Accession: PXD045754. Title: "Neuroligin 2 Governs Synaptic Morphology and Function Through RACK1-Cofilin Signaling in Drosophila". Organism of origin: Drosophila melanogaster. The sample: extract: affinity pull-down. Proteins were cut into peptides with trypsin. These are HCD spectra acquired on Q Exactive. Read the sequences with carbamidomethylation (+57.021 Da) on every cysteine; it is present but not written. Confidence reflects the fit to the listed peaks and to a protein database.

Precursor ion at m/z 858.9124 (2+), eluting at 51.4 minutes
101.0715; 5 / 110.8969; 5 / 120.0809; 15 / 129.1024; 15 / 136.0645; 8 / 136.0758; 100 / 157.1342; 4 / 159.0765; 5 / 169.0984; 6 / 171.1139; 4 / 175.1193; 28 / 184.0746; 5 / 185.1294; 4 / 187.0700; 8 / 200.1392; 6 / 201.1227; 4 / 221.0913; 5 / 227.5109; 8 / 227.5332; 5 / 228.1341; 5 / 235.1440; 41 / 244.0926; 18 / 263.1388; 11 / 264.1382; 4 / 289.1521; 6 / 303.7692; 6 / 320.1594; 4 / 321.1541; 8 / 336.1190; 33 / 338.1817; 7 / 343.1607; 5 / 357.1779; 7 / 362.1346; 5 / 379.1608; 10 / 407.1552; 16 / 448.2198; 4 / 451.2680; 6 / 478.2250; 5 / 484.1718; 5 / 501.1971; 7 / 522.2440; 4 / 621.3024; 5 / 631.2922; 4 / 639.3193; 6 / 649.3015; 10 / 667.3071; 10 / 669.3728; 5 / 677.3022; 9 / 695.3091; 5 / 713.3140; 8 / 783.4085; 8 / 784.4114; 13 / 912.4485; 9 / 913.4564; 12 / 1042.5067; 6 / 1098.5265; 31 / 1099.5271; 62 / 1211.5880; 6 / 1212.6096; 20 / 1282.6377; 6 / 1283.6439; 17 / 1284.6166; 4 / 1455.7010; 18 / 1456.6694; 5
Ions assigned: 175.1193 = y1+ +R | 338.1817 = y2+ +Y | 451.2680 = y3+ +L | 669.3728 = y5+ +AF | 783.4085 = y6+ +N | 912.4485 = y7+ +E | 1098.5265 = y9+ +GE | 1211.5880 = y10+ +I | 1282.6377 = y11+ +A | 263.1388 = b2+ +VY | 320.1594 = b3+ +G | 321.1541 = y2-NH3+ | 448.2198 = y7-NH3++ | 235.1440 = a2+ | 244.0926 = internal GDA | 336.1190 = internal YGD | 357.1779 = internal GDAI | 407.1552 = internal YGDA | 120.0809 = immonium F | 136.0758 = immonium Y
Candidate: VYGDAIGEENAFLYR
Est. probability: 99%
Molecular formula: C78H113N19O25
Matched intensity: 50%
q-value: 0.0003
From protein: Phosphate carrier protein, mitochondrial (Mpcp1, Q7JUS9)
Location: 157-171
Measured neutral mass: 1715.810 Da
Residues the ladder does not order: V1-Y2, G7-E8, A11-F12